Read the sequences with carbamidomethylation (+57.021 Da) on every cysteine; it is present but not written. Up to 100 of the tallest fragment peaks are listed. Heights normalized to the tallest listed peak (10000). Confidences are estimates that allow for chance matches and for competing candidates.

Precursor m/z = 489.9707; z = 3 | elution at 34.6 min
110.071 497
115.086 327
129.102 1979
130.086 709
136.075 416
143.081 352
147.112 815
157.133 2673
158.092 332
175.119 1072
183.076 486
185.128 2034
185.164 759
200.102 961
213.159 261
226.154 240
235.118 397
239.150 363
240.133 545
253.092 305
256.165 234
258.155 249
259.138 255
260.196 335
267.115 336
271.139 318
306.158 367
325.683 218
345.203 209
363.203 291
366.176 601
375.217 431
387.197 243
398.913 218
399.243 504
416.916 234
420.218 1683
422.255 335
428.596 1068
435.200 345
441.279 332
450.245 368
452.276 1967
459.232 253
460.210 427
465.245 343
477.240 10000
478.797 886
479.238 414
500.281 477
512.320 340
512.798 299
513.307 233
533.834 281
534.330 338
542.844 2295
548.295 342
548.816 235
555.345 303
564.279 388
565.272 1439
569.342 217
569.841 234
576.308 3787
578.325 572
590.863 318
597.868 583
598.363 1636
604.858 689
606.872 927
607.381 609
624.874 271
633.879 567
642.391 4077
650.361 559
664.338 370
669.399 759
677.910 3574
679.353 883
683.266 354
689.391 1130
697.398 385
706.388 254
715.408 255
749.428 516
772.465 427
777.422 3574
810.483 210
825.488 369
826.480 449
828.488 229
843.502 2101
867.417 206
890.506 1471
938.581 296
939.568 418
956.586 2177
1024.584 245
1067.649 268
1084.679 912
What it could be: {"LAAQKLAERLNIK": 0.99}
Mods: none | Chemical formula: C65H118N20O18 | Theoretical neutral mass: 1466.8933 Da | Precursor error: -2.1 ppm | Matched intensity: 45% | Protein match: DNA-directed RNA polymerase II subunit GRINL1A (POLR2M, P0CAP2) | Position in protein: 327-339 | Protein's organism: Homo sapiens | Residues whose order the peaks leave open: R9-N11
Fragment assignments: 147.11 y1, 260.20 y2, 772.47 y6, 843.50 y7, 422.26 y7 2+, 956.59 y8, 478.80 y8 2+, 1084.68 y9, 542.84 y9 2+, 606.87 y10 2+, 642.39 y11 2+, 428.60 y11 3+, 677.91 y12 2+, 452.28 y12 3+, 185.13 b2, 256.17 b3, 512.32 b5, 825.49 b8, 604.86 b11 2+, 129.10 y1-H2O, 130.09 y1-NH3, 826.48 y7-NH3, 938.58 y8-H2O, 939.57 y8-NH3, 1067.65 y9-NH3, 533.83 y9-H2O 2+, 534.33 y9-NH3 2+, 597.87 y10-H2O 2+, 598.36 y10-NH3 2+, 633.88 y11-NH3 2+, 669.40 y12-NH3 2+, 157.13 a2, 271.14 internal AAQ, 441.28 internal AQKL

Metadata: The specimen is from Homo sapiens. Protease: trypsin. Fragmentation method: HCD.